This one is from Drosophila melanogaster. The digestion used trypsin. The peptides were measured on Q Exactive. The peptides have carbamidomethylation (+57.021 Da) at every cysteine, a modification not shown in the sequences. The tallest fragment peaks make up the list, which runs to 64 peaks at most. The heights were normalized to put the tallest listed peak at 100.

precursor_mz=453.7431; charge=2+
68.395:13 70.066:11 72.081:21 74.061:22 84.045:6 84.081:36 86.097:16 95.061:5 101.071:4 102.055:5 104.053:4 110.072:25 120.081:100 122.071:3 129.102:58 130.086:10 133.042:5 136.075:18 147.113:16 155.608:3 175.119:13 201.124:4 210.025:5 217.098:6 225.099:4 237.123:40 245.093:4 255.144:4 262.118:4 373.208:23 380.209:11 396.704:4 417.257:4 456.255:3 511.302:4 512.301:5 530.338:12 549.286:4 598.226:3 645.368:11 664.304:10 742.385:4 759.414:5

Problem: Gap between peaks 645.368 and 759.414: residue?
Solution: They sit 114.046 apart, and that matches asparagine (N) (residue mass 114.043).

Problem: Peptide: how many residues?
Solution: 7 residues.

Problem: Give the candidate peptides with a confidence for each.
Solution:
1) FNDLNRK (99%)

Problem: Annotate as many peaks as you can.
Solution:
ion	m/z
F immonium	120.081
y(1)-H2O	129.102
K-NH3 immonium	84.081
y(1)	147.113
L/I immonium	86.097
y(4)	530.338
y(6)^2	380.209
y(5)	645.368
y(1)-NH3	130.086
y(6)	759.414
y(3)	417.257
y(6)-NH3	742.385
b(2)	262.118
b(2)-NH3	245.093

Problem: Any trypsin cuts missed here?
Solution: The missed-cleavage count is 1, with no cut after R6.